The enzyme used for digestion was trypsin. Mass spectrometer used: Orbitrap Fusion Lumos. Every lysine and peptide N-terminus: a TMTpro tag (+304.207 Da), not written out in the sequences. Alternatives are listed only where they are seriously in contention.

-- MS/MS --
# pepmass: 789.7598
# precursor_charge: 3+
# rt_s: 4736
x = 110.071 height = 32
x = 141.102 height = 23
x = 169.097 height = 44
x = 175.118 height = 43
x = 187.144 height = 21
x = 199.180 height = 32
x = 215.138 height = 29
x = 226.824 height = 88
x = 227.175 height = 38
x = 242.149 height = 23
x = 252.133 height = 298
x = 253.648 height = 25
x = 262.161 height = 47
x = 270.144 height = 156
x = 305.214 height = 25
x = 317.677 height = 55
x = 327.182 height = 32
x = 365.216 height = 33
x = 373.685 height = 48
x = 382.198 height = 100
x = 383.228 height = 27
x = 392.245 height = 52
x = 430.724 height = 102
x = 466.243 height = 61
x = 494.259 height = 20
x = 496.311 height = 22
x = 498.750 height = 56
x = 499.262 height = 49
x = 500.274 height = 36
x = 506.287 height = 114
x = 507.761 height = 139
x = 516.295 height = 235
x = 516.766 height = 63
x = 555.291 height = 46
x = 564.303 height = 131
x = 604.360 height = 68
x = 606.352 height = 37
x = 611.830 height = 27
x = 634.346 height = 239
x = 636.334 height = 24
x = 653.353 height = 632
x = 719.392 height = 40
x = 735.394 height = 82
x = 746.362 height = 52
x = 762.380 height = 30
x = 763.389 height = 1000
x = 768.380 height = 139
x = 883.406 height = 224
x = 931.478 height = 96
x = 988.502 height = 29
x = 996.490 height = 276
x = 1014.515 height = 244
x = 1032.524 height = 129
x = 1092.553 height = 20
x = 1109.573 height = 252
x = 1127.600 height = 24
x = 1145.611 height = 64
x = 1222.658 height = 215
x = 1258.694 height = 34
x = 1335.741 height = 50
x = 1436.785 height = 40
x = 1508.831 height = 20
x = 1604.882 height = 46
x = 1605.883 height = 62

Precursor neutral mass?
The calculation (m/z − 1.00728) × 3 returns 2366.258 Da.

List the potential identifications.
SNQEPATILLIDDHPMLR
Estimated probability: 0.99

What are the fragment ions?
* 175.118 = y1
* 516.295 = y4
* 653.353 = y5
* 327.182 = y5++
* 768.380 = y6
* 883.406 = y7
* 996.490 = y8
* 498.750 = y8++
* 1109.573 = y9
* 555.291 = y9++
* 1222.658 = y10
* 611.830 = y10++
* 1335.741 = y11
* 1436.785 = y12
* 1604.882 = y14
* 392.245 = b1
* 506.287 = b2
* 634.346 = b3
* 763.389 = b4
* 931.478 = b6
* 1032.524 = b7
* 1145.611 = b8
* 1258.694 = b9
* 1092.553 = y9-NH3
* 746.362 = b4-NH3
* 1014.515 = b7-H2O
* 1127.600 = b8-H2O
* 606.352 = a3
* 735.394 = a4
* 141.102 = internal PA-CO
* 169.097 = internal PA
* 187.144 = internal TI-CO
* 199.180 = internal IL-CO
* 215.138 = internal TI
* 227.175 = internal IL
* 252.133 = internal PAT-H2O
* 270.144 = internal PAT
* 383.228 = internal PATI
* 496.311 = internal PATIL
* 110.071 = imm H
* 305.214 = cleaved tag
* 1605.883 = y14 isotope

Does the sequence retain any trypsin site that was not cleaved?
It has none.

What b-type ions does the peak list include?
b1, b2, b3, b4, b6, b7, b8 and b9.

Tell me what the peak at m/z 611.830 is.
The ion observed at m/z 611.830 is y10++. It represents the last 10 residues (LLIDDHPMLR), charge 2+.

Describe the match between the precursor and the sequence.
From the calculated m/z, 789.7602, an error of -0.5 ppm follows.